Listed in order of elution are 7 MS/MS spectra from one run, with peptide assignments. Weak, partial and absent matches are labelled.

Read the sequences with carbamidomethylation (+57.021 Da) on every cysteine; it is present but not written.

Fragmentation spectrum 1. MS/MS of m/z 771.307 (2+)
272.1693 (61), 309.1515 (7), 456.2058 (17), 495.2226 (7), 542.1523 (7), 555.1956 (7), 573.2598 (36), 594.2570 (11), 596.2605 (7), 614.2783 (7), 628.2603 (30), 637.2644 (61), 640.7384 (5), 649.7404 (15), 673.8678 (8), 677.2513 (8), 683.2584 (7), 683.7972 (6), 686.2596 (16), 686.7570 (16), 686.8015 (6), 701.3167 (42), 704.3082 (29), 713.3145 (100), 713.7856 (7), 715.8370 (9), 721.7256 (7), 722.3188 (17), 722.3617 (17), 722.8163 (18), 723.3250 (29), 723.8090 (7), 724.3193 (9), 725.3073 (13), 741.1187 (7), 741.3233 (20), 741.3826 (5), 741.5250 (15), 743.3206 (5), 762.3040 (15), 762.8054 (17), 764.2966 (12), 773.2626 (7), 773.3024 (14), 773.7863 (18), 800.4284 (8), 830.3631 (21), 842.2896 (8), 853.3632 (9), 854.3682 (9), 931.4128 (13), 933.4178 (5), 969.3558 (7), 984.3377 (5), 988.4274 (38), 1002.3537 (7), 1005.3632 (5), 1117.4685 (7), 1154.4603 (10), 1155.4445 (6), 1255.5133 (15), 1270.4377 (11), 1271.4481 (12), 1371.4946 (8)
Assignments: 272.17 -> y2 | 456.21 -> b5-98 | 573.26 -> y5 | 614.28 -> b7-98 | 637.26 -> y12-98^2+ | 677.25 -> y12-18^2+ | 686.26 -> y12^2+ | 686.76 -> y12^2+ iso1 | 686.80 -> y13-98^2+ | 701.32 -> y6 | 722.32 -> prec-98^2+ | 722.82 -> prec-98^2+ iso1 | 743.32 -> b8-98 | 762.30 -> prec-18^2+ | 762.81 -> prec-18^2+ iso1 | 830.36 -> y7 | 931.41 -> y8 | 969.36 -> b9 | 988.43 -> y9 | 1117.47 -> y10 | 1270.44 -> b12 | 1271.45 -> b12 iso1 | 1371.49 -> y12
Plausible peptides:
#1 AVSS[+79.9663]EGTEQGEDPR | 0.75
#2 AVS[+79.9663]SEGTEQGEDPR | 0.25
Too few site-determining ions to place the modification firmly.
Taxon: Homo sapiens

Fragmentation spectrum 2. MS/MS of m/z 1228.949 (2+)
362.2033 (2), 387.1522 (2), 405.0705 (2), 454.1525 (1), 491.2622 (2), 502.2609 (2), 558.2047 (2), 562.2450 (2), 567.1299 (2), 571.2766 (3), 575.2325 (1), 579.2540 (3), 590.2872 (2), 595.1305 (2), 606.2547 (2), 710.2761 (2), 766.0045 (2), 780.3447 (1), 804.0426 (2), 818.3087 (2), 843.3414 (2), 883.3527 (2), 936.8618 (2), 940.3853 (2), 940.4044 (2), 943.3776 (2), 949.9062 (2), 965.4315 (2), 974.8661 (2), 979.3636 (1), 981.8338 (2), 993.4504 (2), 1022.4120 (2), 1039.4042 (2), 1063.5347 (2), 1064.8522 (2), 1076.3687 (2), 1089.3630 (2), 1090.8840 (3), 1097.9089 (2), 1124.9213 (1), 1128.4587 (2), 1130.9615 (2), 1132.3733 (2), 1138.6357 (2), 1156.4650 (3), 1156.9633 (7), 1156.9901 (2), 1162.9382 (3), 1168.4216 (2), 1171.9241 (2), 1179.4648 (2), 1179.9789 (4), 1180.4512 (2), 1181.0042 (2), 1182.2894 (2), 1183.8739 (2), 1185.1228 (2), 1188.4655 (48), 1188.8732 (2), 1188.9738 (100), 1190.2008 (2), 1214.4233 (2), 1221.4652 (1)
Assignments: 571.28 -> b5 | 579.25 -> y5 | 1022.41 -> y9 | 1089.36 -> b18-17^2+ | 1179.46 -> prec-98^2+
Plausible peptides:
#1 LRGEDDY[+79.9663]NM[+15.9949]DENEAESETDK at M+1 | 0.55
#2 LRGEDDY[+79.9663]N[+0.9840]M[+15.9949]DENEAESETDK | 0.15
Deamidation and a 13C precursor both add about 1 Da.

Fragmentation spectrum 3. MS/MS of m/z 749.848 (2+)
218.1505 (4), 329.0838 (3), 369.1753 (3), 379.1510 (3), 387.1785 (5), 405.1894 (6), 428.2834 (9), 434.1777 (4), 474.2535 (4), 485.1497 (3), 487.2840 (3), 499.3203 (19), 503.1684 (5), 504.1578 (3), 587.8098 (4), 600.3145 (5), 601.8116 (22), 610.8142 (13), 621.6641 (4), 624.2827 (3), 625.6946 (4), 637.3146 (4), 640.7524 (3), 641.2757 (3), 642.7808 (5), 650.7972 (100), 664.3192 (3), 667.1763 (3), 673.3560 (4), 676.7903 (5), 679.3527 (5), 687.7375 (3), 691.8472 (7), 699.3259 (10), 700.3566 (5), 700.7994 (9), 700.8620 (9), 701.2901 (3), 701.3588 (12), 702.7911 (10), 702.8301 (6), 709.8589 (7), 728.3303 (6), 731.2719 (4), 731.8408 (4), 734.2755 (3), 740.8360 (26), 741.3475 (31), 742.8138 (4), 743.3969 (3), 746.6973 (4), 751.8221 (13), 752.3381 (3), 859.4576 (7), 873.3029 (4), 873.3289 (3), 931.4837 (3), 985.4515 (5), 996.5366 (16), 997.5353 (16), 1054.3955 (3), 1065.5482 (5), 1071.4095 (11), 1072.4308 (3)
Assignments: 218.15 -> y2 | 405.19 -> b4-98 | 428.28 -> y4 | 434.18 -> b8-18^2+ | 485.15 -> b4-18 | 499.32 -> y5 | 503.17 -> b4 | 601.81 -> y12-98^2+ | 641.28 -> b12^2+ | 650.80 -> y12^2+ | 676.79 -> b13^2+ | 699.33 -> y13^2+ | 700.86 -> prec-98^2+ | 701.36 -> prec-98^2+ iso1 | 740.84 -> prec-18^2+ | 741.35 -> prec-17^2+ | 743.40 -> y7 | 996.54 -> y10 | 997.54 -> y10 iso1 | 1065.55 -> y11-98 | 1071.41 -> b10
Plausible peptides:
#1 TPHS[+79.9663]PGVEDAPIAK | 0.99
Modified residues: phosphorylation on S4
Formula: C62H100N17O24P
Taxon: Homo sapiens

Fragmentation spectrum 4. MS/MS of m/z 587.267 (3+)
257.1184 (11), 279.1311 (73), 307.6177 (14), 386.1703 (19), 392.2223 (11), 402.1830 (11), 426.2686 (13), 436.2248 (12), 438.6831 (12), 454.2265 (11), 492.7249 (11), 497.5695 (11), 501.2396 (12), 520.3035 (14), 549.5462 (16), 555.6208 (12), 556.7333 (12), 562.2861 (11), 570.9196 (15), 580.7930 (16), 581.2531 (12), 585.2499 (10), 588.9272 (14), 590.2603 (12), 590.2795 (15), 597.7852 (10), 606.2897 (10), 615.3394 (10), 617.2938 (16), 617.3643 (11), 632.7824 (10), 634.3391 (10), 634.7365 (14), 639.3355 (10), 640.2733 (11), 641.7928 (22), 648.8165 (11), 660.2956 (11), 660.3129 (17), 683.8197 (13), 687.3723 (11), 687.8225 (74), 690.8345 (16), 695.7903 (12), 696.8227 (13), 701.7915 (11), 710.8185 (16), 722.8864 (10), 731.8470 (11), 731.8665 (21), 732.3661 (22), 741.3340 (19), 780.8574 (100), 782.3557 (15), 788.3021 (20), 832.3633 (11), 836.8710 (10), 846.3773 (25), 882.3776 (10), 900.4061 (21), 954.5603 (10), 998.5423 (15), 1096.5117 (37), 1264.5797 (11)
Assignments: 279.13 -> y2 | 386.17 -> b4 | 392.22 -> y3 | 520.30 -> y4 | 581.25 -> y10-17^2+ | 617.36 -> y5 | 687.82 -> y12^2+ | 731.87 -> y14-98^2+ | 732.37 -> y14-98^2+ iso1 | 741.33 -> b14^2+ | 780.86 -> y14^2+
Plausible peptides:
#1 AQGEPVAGHES[+79.9663]PKIPY | 0.80

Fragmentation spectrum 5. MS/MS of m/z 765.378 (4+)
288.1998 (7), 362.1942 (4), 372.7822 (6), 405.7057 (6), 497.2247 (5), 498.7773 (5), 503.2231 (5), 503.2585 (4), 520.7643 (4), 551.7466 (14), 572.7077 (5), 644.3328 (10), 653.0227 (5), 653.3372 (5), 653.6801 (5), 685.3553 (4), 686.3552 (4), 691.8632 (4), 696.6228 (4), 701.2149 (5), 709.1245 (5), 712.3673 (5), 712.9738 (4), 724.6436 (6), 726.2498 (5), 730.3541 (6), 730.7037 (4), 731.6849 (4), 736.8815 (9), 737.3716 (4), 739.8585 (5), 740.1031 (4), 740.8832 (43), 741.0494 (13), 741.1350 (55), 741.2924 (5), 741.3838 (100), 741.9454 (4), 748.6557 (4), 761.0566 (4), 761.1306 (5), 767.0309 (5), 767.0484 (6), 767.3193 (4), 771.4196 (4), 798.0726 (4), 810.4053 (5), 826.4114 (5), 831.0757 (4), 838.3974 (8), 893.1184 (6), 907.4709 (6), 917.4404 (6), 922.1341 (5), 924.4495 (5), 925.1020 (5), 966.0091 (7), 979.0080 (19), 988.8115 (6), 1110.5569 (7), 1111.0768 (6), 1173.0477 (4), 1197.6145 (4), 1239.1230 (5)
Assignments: 288.20 -> y2 | 362.19 -> y7-18^2+ | 405.71 -> y8-98^2+ | 503.22 -> y9^2+ | 551.75 -> y10^2+ | 644.33 -> y6 | 685.36 -> b19^3+ | 740.88 -> prec-98^4+ | 741.14 -> prec-98^4+ iso1 | 741.38 -> y7 | 761.13 -> prec-17^4+ | 810.41 -> y8-98 | 907.47 -> y9-98 | 979.01 -> b18^2+ | 1110.56 -> b21-98^2+
Plausible peptides:
#1 PTLQEGPGLQQKPRPEAEPPS[+79.9663]PPSGDLR | 0.60

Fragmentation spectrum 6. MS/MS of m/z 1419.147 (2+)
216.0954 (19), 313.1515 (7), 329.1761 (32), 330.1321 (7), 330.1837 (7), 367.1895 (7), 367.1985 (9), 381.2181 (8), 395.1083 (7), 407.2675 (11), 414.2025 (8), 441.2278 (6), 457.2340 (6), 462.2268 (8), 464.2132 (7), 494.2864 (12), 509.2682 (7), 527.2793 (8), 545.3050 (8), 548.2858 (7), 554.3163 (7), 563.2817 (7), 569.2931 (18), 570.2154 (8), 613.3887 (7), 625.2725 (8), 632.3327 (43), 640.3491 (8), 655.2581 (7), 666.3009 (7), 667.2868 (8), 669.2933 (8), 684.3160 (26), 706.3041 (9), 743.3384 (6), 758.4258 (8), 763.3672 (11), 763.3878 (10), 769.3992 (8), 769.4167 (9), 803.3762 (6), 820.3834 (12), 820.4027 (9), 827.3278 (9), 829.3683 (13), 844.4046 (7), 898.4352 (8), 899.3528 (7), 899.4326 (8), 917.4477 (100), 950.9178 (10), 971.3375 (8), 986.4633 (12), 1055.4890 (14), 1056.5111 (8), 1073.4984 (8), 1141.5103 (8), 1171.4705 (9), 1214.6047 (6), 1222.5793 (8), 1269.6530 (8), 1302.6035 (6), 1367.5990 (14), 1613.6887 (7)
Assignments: 216.10 -> b2 | 329.18 -> b3 | 509.27 -> b5-18 | 527.28 -> b5 | 545.31 -> y4 | 569.29 -> internal PTLEQ | 632.33 -> y5 | 684.32 -> internal PTLEQD | 763.37 -> y6 | 769.42 -> b7 | 803.38 -> y7-17 | 820.40 -> y7 | 899.43 -> y8-18 | 917.45 -> y8 | 986.46 -> y9-98 | 1073.50 -> y10-98 | 1171.47 -> y10 | 1302.60 -> y24-17^2+ | 1367.60 -> y12
Plausible peptides:
#1 SQLPTLEQDGGTQNPVSS[+79.9663]PGMSQELR at M+1 | 0.90
Modified residues: phosphorylation on S18
Formula: C113H187N34O47PS
Taxon: Homo sapiens

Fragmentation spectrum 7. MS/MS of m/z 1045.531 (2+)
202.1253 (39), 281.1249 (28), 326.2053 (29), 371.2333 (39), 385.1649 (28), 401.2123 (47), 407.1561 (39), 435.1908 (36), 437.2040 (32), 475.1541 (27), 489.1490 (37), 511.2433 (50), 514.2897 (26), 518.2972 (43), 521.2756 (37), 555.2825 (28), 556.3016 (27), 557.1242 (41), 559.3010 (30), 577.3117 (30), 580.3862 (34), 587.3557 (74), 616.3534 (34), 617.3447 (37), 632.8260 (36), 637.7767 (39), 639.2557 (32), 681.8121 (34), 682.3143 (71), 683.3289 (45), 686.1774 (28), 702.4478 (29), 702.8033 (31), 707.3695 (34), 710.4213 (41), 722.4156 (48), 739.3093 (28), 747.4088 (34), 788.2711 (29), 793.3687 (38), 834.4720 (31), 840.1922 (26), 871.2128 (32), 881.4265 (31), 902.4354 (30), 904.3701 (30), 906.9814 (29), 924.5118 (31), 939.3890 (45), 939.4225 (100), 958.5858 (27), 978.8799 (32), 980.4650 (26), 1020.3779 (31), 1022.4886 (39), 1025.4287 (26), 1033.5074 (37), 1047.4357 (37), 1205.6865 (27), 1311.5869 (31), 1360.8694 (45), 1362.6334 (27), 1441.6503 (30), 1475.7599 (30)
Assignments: 371.23 -> b4 | 518.30 -> b5 | 632.83 -> y13-98^2+ | 681.81 -> y13^2+ | 710.42 -> b7-18 | 739.31 -> y6 | 924.51 -> y9-98 | 1022.49 -> y9 | 1362.63 -> y13
Plausible peptides:
#1 SLGIFPLPAGDGLLT[+79.9663]PDAQK | 0.60

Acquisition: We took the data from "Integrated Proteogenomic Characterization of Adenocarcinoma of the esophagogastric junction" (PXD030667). The sample under study is from Homo sapiens. Enzyme: trypsin. Instrument used: autoflex.